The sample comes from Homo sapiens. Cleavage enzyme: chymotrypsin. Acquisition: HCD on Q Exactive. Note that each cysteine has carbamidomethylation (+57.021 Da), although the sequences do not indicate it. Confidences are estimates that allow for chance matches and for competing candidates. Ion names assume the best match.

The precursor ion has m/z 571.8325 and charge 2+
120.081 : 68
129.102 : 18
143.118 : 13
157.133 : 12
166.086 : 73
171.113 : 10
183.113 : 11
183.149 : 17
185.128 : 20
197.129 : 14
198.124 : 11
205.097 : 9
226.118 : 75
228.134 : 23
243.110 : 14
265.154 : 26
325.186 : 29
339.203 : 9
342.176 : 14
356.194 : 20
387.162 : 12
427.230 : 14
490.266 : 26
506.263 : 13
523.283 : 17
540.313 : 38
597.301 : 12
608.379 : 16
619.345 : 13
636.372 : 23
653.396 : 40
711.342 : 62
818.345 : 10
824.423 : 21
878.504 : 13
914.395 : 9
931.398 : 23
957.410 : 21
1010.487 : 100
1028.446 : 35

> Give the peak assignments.
166.086,y1
120.081,imm(F)
653.396,b6
540.313,b5
325.186,int. PQV
265.154,y2
490.266,y4
636.372,b6-NH3
185.128,b2
356.194,int. LNQ
523.283,b5-NH3
427.230,int. ALNQ
878.504,b8
157.133,a2
339.203,int. QLP

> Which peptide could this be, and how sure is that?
{"LALNQLPQVF": "confident"}

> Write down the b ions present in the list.
b2, b5, b6 and b8.

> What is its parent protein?
Dolichyl pyrophosphate Glc1Man9GlcNAc2 alpha-1,3-glucosyltransferase (ALG8, Q9BVK2), residues 257 to 266.

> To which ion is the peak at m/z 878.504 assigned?
The peak at m/z 878.504 comes from b8, that is, the first 8 residues (LALNQLPQ), charge 1+.